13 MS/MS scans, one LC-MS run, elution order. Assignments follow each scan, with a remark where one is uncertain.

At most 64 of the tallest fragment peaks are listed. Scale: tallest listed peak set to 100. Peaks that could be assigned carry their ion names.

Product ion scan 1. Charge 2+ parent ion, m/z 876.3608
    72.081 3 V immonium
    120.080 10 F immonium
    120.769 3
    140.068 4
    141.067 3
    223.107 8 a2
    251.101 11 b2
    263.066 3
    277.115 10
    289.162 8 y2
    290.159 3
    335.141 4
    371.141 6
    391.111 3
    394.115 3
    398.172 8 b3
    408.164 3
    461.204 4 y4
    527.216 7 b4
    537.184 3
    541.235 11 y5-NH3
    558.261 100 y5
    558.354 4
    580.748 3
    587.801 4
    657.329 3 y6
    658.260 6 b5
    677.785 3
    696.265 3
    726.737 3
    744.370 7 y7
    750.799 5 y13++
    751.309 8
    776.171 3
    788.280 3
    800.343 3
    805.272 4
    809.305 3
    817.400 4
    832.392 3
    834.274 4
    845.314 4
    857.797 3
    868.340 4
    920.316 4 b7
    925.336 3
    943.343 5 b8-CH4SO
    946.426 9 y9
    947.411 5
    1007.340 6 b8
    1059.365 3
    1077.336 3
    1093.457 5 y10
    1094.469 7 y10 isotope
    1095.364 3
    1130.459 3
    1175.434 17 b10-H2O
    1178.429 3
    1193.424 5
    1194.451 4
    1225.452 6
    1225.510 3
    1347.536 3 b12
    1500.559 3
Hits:
1. SYFEMM(+15.99)DSSVPGDNR with an M+1 precursor: 0.90
Explained intensity: 61%

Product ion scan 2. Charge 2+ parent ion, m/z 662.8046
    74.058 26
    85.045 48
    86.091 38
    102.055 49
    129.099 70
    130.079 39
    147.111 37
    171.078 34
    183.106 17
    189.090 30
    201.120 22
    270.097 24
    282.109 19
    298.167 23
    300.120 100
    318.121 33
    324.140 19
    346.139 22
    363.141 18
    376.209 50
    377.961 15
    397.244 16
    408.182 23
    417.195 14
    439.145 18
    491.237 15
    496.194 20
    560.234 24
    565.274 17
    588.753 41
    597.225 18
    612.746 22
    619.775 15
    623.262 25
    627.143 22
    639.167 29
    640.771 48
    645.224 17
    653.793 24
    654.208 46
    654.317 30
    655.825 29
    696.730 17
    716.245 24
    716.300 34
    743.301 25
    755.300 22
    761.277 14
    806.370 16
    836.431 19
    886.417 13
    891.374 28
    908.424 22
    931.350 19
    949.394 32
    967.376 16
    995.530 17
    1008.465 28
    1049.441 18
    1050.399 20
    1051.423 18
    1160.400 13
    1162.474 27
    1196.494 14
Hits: none found

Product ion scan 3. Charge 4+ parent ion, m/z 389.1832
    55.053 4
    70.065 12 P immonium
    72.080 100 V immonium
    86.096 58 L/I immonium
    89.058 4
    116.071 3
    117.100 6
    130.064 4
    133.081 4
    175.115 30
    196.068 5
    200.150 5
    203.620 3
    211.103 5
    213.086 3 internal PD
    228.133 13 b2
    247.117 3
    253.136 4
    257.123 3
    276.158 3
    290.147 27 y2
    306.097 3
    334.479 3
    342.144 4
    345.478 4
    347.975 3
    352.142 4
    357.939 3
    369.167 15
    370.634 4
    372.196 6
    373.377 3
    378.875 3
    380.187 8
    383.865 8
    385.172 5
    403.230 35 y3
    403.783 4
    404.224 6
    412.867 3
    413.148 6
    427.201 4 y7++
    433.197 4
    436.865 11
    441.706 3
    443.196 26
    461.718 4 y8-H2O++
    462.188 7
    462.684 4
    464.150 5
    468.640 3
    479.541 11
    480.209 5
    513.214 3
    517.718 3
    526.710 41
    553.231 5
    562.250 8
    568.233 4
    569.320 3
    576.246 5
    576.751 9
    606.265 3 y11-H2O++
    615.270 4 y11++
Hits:
1. VQPDSSSLAEVLDR with a calcium ion in place of two protons (+37.947 Da); the site is not settled: 0.40
2. other: 0.60

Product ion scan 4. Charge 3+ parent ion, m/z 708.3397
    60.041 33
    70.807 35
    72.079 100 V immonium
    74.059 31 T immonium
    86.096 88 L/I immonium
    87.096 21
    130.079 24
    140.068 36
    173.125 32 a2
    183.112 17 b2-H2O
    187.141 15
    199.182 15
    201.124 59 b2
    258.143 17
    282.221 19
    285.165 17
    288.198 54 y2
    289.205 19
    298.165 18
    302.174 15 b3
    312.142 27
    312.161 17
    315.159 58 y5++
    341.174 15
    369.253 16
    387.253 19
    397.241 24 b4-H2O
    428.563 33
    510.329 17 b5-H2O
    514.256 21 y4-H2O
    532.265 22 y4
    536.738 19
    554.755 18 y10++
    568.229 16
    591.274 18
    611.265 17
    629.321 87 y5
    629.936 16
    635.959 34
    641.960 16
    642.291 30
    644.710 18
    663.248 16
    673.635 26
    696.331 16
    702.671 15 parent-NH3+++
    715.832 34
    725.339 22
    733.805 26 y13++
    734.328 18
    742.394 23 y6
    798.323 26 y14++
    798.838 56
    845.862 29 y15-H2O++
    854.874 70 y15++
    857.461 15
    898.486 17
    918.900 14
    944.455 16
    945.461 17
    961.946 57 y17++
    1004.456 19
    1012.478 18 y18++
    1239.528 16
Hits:
1. VTTILEENDAASDLPEDLR and a sodium ion in place of a proton (+21.982 Da), position not fixed by the fragments: 0.40
2. other: 0.60

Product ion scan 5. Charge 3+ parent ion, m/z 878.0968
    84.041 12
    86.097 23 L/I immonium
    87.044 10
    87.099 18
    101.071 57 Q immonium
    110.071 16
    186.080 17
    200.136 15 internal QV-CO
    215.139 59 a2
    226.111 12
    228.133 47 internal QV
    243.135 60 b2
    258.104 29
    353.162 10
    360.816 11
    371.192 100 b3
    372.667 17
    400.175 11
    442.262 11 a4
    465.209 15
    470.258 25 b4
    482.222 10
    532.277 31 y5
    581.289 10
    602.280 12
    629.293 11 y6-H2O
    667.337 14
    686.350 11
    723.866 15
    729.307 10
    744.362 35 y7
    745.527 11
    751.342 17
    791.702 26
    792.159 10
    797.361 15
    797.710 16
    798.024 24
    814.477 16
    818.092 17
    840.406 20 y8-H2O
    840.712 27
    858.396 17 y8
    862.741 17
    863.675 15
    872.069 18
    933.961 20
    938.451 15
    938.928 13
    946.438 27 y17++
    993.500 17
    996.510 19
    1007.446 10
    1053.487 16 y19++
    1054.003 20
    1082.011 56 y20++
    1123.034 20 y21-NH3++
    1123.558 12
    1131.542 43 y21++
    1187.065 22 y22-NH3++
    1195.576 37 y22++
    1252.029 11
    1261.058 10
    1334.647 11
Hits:
1. IEQVGDVVTLEQLAEQNPDGSNVR and a sodium ion in place of a proton (+21.982 Da), position not fixed by the fragments: 0.40
2. other: 0.60

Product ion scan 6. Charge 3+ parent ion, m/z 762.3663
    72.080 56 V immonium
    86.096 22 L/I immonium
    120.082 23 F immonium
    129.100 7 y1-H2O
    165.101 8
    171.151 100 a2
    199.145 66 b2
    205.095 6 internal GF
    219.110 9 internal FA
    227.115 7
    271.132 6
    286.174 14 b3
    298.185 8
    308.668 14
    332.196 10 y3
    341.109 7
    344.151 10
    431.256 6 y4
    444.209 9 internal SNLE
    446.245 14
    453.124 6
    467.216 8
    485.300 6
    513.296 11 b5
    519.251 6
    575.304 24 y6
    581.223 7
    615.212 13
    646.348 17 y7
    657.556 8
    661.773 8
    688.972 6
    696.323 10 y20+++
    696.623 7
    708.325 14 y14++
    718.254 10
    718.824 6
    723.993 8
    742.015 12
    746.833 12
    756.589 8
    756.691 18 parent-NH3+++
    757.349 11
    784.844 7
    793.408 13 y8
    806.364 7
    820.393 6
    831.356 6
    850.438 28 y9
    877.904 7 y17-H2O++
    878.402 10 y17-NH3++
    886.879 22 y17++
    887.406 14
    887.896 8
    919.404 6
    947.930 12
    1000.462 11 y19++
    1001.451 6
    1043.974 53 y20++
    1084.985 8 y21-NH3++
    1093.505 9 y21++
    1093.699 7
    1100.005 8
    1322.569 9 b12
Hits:
1. VVSNLEDIEADDLGFAGSVGQK, carrying a sodium ion in place of a proton (+21.982 Da) at an undetermined site: 0.90

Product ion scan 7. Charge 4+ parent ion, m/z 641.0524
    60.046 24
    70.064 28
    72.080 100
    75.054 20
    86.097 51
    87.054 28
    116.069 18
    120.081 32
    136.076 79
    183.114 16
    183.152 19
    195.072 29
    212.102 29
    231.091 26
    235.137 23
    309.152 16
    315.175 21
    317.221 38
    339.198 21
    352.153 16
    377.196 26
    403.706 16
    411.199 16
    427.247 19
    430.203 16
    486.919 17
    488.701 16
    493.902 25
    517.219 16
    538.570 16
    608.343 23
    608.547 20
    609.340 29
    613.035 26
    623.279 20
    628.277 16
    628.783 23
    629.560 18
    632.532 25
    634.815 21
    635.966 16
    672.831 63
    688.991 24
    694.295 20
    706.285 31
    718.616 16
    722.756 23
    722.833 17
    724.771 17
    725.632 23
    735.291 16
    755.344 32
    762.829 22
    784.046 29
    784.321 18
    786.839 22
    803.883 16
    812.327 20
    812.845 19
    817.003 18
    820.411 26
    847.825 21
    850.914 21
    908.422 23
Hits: unassigned

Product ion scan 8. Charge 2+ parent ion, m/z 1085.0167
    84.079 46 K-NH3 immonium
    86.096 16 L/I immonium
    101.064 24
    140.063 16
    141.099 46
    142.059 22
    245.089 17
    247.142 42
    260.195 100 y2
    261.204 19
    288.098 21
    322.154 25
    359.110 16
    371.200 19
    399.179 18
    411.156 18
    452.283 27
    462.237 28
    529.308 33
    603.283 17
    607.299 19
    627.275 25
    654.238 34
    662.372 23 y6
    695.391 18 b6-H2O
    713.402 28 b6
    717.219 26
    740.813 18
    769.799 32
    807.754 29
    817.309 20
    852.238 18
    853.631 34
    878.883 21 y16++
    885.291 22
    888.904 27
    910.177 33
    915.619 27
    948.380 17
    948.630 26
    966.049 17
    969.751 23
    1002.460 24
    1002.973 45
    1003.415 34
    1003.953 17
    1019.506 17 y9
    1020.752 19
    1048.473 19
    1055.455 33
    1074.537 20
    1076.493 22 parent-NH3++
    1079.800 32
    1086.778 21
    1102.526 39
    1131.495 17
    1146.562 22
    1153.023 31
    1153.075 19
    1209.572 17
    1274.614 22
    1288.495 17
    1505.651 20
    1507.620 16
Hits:
1. LWLATQADNDEIDSLSDLK and a sodium ion in place of a proton (+21.982 Da), position not fixed by the fragments: 0.30
2. other: 0.70

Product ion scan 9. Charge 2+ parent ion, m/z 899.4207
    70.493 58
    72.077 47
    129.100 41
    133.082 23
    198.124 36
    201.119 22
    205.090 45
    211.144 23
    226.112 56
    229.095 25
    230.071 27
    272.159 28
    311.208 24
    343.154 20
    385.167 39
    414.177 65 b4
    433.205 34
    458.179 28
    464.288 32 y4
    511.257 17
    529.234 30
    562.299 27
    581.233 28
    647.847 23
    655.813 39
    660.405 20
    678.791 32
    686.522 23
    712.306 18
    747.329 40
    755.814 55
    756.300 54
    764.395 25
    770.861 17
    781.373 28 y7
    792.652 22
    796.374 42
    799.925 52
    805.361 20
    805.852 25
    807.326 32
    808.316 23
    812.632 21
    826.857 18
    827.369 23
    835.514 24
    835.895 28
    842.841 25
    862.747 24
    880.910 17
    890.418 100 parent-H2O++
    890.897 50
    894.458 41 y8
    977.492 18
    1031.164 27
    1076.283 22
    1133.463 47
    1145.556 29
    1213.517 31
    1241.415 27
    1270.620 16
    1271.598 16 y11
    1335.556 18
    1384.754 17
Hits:
1. GMPQIPIEIDSDGFIK + a calcium ion in place of two protons (+37.947 Da) (site open): 0.40
2. other: 0.60

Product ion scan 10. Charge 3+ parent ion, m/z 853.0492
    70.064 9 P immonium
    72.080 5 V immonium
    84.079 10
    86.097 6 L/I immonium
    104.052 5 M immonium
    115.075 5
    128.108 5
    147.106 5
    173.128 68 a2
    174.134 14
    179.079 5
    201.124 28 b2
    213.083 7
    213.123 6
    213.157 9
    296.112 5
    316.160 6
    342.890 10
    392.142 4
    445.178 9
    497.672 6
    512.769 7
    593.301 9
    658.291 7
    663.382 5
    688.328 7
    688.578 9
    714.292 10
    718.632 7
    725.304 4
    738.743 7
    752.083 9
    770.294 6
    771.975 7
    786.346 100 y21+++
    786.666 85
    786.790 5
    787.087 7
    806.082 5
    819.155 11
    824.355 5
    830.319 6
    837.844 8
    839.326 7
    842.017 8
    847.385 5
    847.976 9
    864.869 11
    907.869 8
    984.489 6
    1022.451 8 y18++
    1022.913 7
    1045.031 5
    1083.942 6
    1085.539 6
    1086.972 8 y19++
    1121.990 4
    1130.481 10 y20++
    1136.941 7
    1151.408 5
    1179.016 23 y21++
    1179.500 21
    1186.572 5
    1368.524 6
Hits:
1. SLPSEMVSTIEDEYFQASVSTAK with a potassium ion in place of a proton (+37.956 Da); the site is not settled: 0.30
2. other: 0.70

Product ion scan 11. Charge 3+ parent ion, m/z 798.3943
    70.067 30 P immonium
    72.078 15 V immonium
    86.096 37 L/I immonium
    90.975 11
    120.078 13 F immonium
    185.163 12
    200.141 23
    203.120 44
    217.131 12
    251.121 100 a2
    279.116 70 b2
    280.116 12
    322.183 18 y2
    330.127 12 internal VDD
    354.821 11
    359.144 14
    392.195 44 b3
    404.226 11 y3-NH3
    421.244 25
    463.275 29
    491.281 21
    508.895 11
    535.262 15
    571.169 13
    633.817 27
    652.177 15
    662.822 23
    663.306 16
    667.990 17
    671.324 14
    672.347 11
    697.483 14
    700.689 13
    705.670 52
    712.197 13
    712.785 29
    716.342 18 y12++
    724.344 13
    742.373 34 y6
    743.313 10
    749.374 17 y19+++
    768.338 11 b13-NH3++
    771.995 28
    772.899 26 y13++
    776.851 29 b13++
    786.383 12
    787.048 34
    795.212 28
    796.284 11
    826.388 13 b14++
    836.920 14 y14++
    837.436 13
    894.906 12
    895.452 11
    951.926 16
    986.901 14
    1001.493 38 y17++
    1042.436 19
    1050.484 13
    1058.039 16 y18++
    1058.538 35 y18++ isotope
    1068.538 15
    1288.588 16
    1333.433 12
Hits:
1. FMLVDDKLPELDNVASYVFR and a sodium ion in place of a proton (+21.982 Da), position not fixed by the fragments: 0.40
2. other: 0.60

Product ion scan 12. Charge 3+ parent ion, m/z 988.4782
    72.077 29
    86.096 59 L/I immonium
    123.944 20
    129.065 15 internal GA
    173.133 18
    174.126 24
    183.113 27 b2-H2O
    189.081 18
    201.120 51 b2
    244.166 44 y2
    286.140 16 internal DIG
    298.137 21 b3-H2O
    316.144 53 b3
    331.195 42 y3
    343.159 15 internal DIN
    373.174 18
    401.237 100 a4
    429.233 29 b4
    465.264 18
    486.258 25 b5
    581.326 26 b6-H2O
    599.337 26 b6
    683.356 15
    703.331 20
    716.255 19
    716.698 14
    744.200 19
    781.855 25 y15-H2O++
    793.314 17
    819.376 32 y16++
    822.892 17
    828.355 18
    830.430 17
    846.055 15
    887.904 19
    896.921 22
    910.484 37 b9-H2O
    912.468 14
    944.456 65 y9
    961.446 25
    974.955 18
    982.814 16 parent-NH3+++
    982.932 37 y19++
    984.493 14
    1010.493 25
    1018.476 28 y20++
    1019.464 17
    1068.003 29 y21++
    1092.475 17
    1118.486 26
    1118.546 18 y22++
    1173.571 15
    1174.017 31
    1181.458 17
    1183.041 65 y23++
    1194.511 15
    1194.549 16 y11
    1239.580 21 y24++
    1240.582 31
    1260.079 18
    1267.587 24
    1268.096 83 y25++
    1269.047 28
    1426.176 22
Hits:
1. LSDIGIETVADLVGADAEEVGDDINVSPK with a sodium ion in place of a proton (+21.982 Da); the site is not settled: 0.40
2. other: 0.60

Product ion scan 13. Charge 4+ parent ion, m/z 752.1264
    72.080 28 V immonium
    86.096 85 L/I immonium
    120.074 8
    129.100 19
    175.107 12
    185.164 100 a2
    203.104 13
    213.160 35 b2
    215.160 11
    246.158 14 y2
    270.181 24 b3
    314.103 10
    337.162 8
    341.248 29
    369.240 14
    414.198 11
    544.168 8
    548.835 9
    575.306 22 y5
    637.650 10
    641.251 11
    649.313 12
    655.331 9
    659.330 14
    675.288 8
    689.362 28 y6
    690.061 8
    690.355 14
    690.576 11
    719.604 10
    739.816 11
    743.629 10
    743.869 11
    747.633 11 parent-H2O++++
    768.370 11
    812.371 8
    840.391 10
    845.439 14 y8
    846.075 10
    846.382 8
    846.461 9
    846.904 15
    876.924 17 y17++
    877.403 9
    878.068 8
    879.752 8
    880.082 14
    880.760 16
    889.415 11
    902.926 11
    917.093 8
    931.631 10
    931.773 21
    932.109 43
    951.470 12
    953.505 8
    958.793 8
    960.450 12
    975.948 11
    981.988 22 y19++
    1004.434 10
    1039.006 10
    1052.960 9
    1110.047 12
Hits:
1. IVGVTTDELDPITADIIVAADGVNSELAR, carrying a calcium ion in place of two protons (+37.947 Da) at an undetermined site: 0.40
2. other: 0.60

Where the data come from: The sample was taken from Haloferax mediterranei ATCC 33500. The sample: strain: R-4 (ATCC 33500); material: membrane fraction (detergent micelles); genotype: wild type; treatment: anaerobic with 50 mM nitrate (denitrifying); time: 6 days anaerobic incubation; medium: 20% salt water with 0.5% yeast extract; extract: Triton X-100 solubilised membrane proteins; method: reversed-phase peptide LC, positive ESI QTOF, Auto MS/MS. Protease: trypsin. The peptide ions were fragmented by CID.